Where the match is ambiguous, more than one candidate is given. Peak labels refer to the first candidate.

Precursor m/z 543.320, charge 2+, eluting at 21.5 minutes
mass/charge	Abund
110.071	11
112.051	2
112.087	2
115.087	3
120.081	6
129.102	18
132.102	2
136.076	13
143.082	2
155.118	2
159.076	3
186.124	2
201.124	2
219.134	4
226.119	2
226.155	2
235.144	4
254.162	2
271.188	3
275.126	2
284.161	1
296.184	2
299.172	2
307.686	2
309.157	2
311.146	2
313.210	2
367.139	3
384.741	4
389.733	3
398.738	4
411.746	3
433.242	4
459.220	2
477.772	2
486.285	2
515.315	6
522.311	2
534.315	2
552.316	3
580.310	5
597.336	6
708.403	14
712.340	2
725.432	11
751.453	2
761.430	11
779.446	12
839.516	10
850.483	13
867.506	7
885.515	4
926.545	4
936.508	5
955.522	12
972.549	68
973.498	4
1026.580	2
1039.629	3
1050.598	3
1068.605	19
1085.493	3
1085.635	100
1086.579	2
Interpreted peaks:
y(1): 132.102
y(2): 219.134
b(2): 313.210
b(4): 597.336
b(4)²⁺: 299.172
b(5): 725.432
b(6)²⁺: 398.738
b(7): 867.506
b(8)²⁺: 477.772
y(2)-H2O: 201.124
b(2)-NH3: 296.184
b(3)-NH3: 433.242
b(4)-NH3: 580.310
b(5)-NH3: 708.403
b(6)-NH3: 779.446
b(6)-H2O²⁺: 389.733
b(7)-NH3: 850.483
a(7): 839.516
precursor-H2O²⁺: 534.315
precursor: 1085.635
imm. H: 110.071
imm. R-NH3: 112.087
imm. F: 120.081
Best hit: RRHFKAASL
Probability correct: 99%
Theoretical neutral mass: 1084.6254 Da
Matched intensity: 49%
Bonds covered: 6 of 8
From protein: Golgin subfamily A member 3 (GOLGA3, Q08378)
Protein's organism: Homo sapiens
Precursor neutral mass: 1084.625 Da

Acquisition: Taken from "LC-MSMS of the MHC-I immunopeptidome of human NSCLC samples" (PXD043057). Taxon: Homo sapiens. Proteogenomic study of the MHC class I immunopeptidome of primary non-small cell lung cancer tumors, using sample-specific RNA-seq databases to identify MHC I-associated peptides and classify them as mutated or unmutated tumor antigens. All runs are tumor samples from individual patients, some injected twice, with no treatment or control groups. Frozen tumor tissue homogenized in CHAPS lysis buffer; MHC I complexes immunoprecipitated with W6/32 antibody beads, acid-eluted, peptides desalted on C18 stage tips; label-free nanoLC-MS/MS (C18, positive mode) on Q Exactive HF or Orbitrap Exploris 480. Sample conditions: material: lung tumor tissue; clinical group: non-small cell lung carcinoma; extract: MHC class I immunoprecipitation (W6/32), eluted peptides. Sample preparation did not include digestion with a protease.